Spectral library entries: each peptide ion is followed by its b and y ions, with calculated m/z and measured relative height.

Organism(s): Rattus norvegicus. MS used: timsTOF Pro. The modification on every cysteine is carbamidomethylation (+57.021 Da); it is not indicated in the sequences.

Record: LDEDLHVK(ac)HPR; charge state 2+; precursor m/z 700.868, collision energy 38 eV
229.118[65] "b2"
272.172[79] "y2"
358.161[40] "b3"
409.231[100] "y3"
473.188[50] "b4"
579.336[68] "y4"
678.405[51] "y5"
723.331[61] "b6"
815.464[47] "y6"
822.399[56] "b7"
928.548[30] "y7"
992.505[47] "b8"
1043.574[39] "y8"
1129.564[7] "b9"

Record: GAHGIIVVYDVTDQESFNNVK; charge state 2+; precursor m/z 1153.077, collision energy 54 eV
323.146[36] "b4"
360.224[16] "y3"
436.230[100] "b5"
474.267[32] "y4"
549.314[54] "b6"
621.336[40] "y5"
648.383[46] "b7"
708.367[6] "y6"
747.451[73] "b8"
837.410[19] "y7"
910.515[33] "b9"
965.469[22] "y8"
1025.542[22] "b10"
1080.496[5] "y9"
1124.610[32] "b11"
1181.543[41] "y10"
1225.658[9] "b12"
1280.612[20] "y11"
1340.684[18] "b13"
1395.639[35] "y12"
1558.702[14] "y13"
1657.770[5] "y14"
1684.818[10] "b16"

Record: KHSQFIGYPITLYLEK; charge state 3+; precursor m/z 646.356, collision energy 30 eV
314.664[15] "b5^2"
353.193[20] "b3"
371.206[12] "b6^2"
383.721[16] "y6^2"
389.239[14] "y3"
399.716[14] "b7^2"
440.263[23] "y7^2"
481.248[50] "b8^2"
481.252[76] "b4"
488.789[100] "y8^2"
529.775[17] "b9^2"
552.303[19] "y4"
570.321[21] "y9^2"
586.317[22] "b10^2"
628.320[18] "b5"
636.840[1] "b11^2"
665.387[19] "y5"
693.382[12] "b12^2"
741.404[11] "b6"
766.435[71] "y6"
792.937[9] "y13^2"
798.426[30] "b7"
831.456[10] "b14^2"
879.519[28] "y7"
895.977[9] "b15^2"
961.489[40] "b8"
976.571[58] "y8"
1139.635[10] "y9"
1171.626[1] "b10"
1196.656[11] "y10"
1309.740[7] "y11"

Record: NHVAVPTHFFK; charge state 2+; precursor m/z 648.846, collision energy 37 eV
252.109[25] "b2"
294.181[31] "y2"
351.178[100] "b3"
422.215[29] "b4"
521.283[14] "b5"
578.309[23] "y4"
679.356[24] "y5"
719.383[4] "b7"
776.409[32] "y6"
875.477[31] "y7"
946.515[15] "y8"
1045.583[11] "y9"
1150.579[16] "b10"

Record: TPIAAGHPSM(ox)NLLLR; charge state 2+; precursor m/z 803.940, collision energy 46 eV
288.203[72] "y2"
312.192[45] "b3"
383.229[41] "b4"
454.266[39] "b5"
511.287[51] "b6"
648.346[100] "b7"
745.399[26] "b8"
959.534[35] "y8"
1093.510[33] "b11"
1096.593[35] "y9"
1153.615[7] "y10"
1206.594[14] "b12"
1224.652[37] "y11"
1295.689[31] "y12"
1319.678[39] "b13"

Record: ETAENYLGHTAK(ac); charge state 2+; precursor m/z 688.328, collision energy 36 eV
231.098[48] "b2"
302.135[37] "b3"
361.208[61] "y3"
431.177[46] "b4"
498.267[36] "y4"
545.220[42] "b5"
555.289[100] "y5"
668.373[46] "y6"
708.284[41] "b6"
821.368[6] "b7"
831.436[50] "y7"
878.389[6] "b8"
945.479[63] "y8"
1015.448[20] "b9"
1074.521[44] "y9"
1116.496[14] "b10"
1145.559[32] "y10"
1187.533[30] "b11"

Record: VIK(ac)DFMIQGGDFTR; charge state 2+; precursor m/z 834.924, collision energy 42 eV
276.167[24] "y2"
383.265[52] "b3"
423.235[38] "y3"
498.292[61] "b4"
538.262[33] "y4"
595.283[66] "y5"
645.361[48] "b5"
652.305[94] "y6"
776.401[76] "b6"
780.363[100] "y7"
889.485[46] "b7"
893.448[60] "y8"
1017.544[26] "b8"
1024.488[35] "y9"
1171.556[48] "y10"
1286.583[71] "y11"
1456.689[6] "y12"

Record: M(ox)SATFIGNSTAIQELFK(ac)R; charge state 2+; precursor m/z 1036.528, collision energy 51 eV
235.075[46] "b2"
306.112[42] "b3"
345.224[29] "y2"
407.159[42] "b4"
492.293[100] "y3"
554.228[45] "b5"
605.377[32] "y4"
667.312[80] "b6"
724.333[25] "b7"
734.420[36] "y5"
838.376[29] "b8"
862.478[43] "y6"
925.408[6] "b9"
975.562[11] "y7"
1026.456[32] "b10"
1046.599[41] "y8"
1097.493[42] "b11"
1147.647[26] "y9"
1210.577[14] "b12"
1234.679[36] "y10"
1348.722[24] "y11"
1405.743[28] "y12"
1518.828[11] "y13"
1580.762[28] "b15"
1665.896[18] "y14"

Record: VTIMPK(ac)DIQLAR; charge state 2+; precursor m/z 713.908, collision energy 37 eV
201.123[52] "b2"
246.156[42] "y2"
314.207[42] "b3"
359.240[26] "y3"
445.248[28] "b4"
487.299[37] "y4"
600.383[12] "y5"
715.410[41] "y6"
885.515[13] "y7"
982.568[100] "y8"
1113.609[26] "y9"
1226.693[15] "y10"

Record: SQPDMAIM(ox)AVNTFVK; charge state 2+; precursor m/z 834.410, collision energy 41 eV
494.297[24] "y4"
559.218[76] "b5"
608.340[29] "y5"
630.255[49] "b6"
707.409[73] "y6"
743.339[90] "b7"
778.446[29] "y7"
890.375[100] "b8"
925.481[77] "y8"
961.412[68] "b9"
1038.565[45] "y9"
1060.480[30] "b10"
1452.723[49] "y13"

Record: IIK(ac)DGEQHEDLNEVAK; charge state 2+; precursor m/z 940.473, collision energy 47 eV
317.218[100] "y3"
397.281[34] "b3"
446.261[25] "y4"
512.308[75] "b4"
560.304[65] "y5"
569.329[10] "b5"
673.388[37] "y6"
698.372[56] "b6"
788.415[32] "y7"
826.430[48] "b7"
917.457[41] "y8"
1054.516[89] "y9"
1092.532[35] "b9"
1182.575[44] "y10"
1207.559[37] "b10"
1311.618[71] "y11"
1368.639[21] "y12"
1434.686[34] "b12"
1563.729[65] "b13"
1662.797[24] "b14"

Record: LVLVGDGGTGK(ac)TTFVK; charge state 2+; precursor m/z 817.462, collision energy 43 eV
213.160[75] "b2"
326.244[100] "b3"
393.250[21] "y3"
425.312[38] "b4"
482.334[44] "b5"
494.297[32] "y4"
595.345[36] "y5"
597.361[15] "b6"
654.382[22] "b7"
711.404[51] "b8"
765.451[35] "y6"
822.472[34] "y7"
869.473[12] "b10"
923.520[4] "y8"
980.541[29] "y9"
1037.563[41] "y10"
1039.578[24] "b11"
1152.589[19] "y11"
1209.611[51] "y12"
1308.679[13] "y13"
1421.763[13] "y14"